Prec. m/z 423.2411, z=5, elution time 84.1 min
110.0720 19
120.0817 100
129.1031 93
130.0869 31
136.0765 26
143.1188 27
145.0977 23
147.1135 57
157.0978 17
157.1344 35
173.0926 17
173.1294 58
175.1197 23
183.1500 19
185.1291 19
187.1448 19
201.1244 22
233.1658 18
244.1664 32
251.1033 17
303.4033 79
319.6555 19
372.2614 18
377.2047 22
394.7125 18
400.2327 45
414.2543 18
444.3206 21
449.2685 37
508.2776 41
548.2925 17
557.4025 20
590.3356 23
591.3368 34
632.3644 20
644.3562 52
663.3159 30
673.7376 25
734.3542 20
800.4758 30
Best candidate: KSNHAHILNISPPLSMKPK [90%]
Modifications: none
Molecular formula: C94H158N28O25S
Monoisotopic mass: 2111.1674 Da
Matched intensity: 32%
Backbone bonds with an ion: 8 of 18
Species: Drosophila melanogaster
Fragment assignments:
110.0720 immonium H
129.1031 y1-H2O
130.0869 y1-NH3
147.1135 y1
244.1664 y2
372.2614 y3
394.7125 b7 2+
449.2685 y8 2+
508.2776 b9 2+
590.3356 y5
800.4758 y7

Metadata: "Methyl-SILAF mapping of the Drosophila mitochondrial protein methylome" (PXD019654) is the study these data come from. The sample under study is from Drosophila melanogaster. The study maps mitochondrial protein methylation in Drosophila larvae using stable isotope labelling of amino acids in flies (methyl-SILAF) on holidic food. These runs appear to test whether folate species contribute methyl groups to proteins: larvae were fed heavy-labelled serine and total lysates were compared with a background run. Peptides were produced with trypsin as the protease. Which fragmentation method? HCD.